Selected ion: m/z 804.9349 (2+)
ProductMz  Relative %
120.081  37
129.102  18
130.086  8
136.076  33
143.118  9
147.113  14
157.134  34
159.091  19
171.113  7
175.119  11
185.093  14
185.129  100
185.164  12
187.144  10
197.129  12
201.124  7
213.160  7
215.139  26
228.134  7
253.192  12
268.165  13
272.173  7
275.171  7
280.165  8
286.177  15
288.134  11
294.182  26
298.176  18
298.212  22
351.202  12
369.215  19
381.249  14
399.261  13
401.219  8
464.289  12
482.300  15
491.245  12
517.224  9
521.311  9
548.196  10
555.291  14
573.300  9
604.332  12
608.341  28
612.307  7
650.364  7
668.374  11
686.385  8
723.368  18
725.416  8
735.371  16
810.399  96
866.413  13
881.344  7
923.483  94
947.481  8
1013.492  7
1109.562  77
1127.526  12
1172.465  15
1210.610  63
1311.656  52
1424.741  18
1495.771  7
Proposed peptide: IALTTWLSDSNLFK
Probability: 99%
PTMs: none
Molecular formula: C75H117N17O22
Calculated mass: 1607.8559 Da
Precursor mass error: -0.4 ppm
Intensity explained: 72%
Precursor neutral mass: 1607.855 Da
Marked peaks: 120.081 [imm F] | 129.102 [y1-H2O] | 130.086 [y1-NH3] | 147.113 [y1] | 157.134 [a2] | 159.091 [imm W] | 185.129 [b2] | 187.144 [internal-LT-CO] | 197.129 [internal-LT-H2O] | 201.124 [internal-LS] | 215.139 [internal-LT] | 228.134 [internal-NL] | 268.165 [internal-ALT-H2O] | 286.177 [internal-ALT] | 288.134 [internal-TW] | 294.182 [y2] | 298.212 [b3] | 381.249 [b4-H2O] | 399.261 [b4] | 401.219 [internal-TWL] | 482.300 [b5-H2O] | 521.311 [y4] | 608.341 [y5] | 668.374 [b6-H2O] | 686.385 [b6] | 723.368 [y6] | 810.399 [y7] | 923.483 [y8] | 1109.562 [y9] | 1210.610 [y10] | 1311.656 [y11] | 1424.741 [y12] | 1495.771 [y13]

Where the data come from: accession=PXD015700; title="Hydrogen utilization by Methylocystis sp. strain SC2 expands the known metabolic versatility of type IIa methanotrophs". organism=Methylocystis hydrogenophila. Sample conditions: strain: SC2; material: cells. Proteolytic enzyme: trypsin. The mass spectrometer was Q Exactive.